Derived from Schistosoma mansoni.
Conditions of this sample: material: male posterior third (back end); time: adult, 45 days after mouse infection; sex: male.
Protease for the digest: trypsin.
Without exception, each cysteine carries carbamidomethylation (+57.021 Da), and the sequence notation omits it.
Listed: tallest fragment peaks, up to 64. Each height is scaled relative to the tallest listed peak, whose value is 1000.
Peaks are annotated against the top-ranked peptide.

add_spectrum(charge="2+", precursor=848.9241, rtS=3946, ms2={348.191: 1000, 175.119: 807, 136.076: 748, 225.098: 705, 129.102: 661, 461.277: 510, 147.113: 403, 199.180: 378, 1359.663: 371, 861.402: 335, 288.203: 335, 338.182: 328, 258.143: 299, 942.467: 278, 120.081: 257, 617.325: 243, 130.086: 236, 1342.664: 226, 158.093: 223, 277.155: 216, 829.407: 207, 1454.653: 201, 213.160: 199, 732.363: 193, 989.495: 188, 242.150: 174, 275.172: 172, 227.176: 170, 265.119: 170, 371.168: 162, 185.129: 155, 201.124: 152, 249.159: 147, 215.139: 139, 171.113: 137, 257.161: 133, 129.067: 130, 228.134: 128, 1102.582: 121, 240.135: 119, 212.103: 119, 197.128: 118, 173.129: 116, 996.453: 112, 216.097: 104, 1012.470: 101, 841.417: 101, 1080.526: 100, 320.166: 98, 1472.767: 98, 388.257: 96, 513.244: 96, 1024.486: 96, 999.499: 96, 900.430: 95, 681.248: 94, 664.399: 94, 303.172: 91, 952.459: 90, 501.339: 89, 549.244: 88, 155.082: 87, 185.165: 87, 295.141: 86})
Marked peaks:
y1 +R 175.119
y5 617.325
y6 +D 732.363
y7 +E 861.402
y8 +K 989.495
y9 +L 1102.582
y11 +QE 1359.663
y12 +I 1472.767
b2 +SH 225.098
b3 +I 338.182
b9 1080.526
y1-NH3 158.093
y11-NH3 1342.664
b3-H2O 320.166
Putative peptide: SHIQELKEDLEAER
Estimated confidence: almost certain
Mods: none; Molecular formula: C71H117N21O27; Matched intensity: 29%; Backbone bonds with an ion: 8 of 13; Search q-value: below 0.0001; Precursor neutral mass: 1695.834 Da